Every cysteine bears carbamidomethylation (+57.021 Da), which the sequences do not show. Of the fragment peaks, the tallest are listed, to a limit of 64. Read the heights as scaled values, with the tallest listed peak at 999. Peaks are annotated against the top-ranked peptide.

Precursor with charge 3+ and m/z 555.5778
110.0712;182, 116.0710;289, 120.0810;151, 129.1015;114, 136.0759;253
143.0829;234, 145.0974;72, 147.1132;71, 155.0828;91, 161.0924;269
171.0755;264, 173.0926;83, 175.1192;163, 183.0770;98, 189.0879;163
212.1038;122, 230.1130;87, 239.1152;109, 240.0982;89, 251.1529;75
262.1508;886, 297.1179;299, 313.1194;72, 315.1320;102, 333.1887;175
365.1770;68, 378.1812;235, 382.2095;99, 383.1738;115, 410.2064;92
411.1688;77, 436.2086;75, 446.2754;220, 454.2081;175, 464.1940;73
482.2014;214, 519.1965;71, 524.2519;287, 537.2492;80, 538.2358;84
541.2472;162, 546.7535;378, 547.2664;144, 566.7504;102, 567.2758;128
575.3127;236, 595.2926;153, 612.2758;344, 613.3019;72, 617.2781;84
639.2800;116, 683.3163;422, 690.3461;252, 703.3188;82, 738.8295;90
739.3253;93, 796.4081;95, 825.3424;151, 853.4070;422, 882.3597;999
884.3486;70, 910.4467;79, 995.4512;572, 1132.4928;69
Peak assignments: y1 +R (175.1192) | y2 +S (262.1508) | y4 +FD (524.2519) | y5 +D (639.2800) | y7 +GE (825.3424) | y8 +G (882.3597) | y9 +L (995.4512) | y10 +H (1132.4928) | y10(2+) (566.7504) | y11(2+) +T (617.2781) | y14(2+) +AGD (738.8295) | b2 +ST (189.0879) | b2-H2O (171.0755) | b8-H2O(2+) (383.1738) | a2 (161.0924) | internal TAG-H2O (212.1038) | internal TAG (230.1130) | immonium H (110.0712) | immonium F (120.0810) | y14(2+) M+1 (739.3253)
Shortlist:
1) STAGDTHLGGEDFDSR	99%
Mods: none
Theoretical neutral mass: 1663.7074 Da
Share of listed intensity explained: 42%
Cleavages seen: 10 of 15
Observed mass: 1663.712 Da

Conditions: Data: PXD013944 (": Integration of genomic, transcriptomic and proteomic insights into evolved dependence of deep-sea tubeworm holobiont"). Conditions of this sample: organism: Paraescarpia echinospica with endosymbiont; material: trophosome; setting: deep-sea cold seep. Proteolytic enzyme: trypsin. These spectra were measured on LTQ Orbitrap.